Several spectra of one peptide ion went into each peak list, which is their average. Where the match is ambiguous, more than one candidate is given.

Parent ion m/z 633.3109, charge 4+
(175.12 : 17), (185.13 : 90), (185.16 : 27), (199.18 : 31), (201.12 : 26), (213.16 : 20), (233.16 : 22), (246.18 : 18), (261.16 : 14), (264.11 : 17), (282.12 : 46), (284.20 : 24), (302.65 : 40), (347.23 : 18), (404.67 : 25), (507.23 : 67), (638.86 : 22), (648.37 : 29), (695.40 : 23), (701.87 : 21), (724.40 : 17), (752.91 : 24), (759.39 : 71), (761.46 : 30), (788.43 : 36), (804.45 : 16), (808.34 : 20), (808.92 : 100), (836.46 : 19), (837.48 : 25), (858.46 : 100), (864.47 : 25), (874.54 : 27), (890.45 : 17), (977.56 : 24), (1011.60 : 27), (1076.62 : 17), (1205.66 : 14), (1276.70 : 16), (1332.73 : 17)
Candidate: SGHPGAPM(+15.99)GM(+15.99)ADIAEVLWRDFLK
Probability correct: 99%
Also possible: none
Formula: C112H172N30O33S2 | Taxon: Escherichia coli
Fragment annotation:
(175.12 : 17) [?], (185.13 : 90) [?], (185.16 : 27) [?], (199.18 : 31) [?], (201.12 : 26) [?], (213.16 : 20) [?], (233.16 : 22) [?], (246.18 : 18) [?], (261.16 : 14) [?], (264.11 : 17) [b3-H2O], (282.12 : 46) [b3], (284.20 : 24) [?], (302.65 : 40) [b7++], (347.23 : 18) [?], (404.67 : 25) [b9++], (507.23 : 67) [b6], (638.86 : 22) [y10++], (648.37 : 29) [?], (695.40 : 23) [y11++], (701.87 : 21) [?], (724.40 : 17) [?], (752.91 : 24) [y12++], (759.39 : 71) [?], (761.46 : 30) [?], (788.43 : 36) [y13++], (804.45 : 16) [?], (808.34 : 20) [b9], (808.92 : 100) [?], (836.46 : 19) [?], (837.48 : 25) [?], (858.46 : 100) [y15-CH4SO++], (864.47 : 25) [y6], (874.54 : 27) [?], (890.45 : 17) [y15++], (977.56 : 24) [y7], (1011.60 : 27) [?], (1076.62 : 17) [y8], (1205.66 : 14) [y9], (1276.70 : 16) [y10], (1332.73 : 17) [?]

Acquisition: The sample material stems from Escherichia coli. Note that fragmentation was by HCD.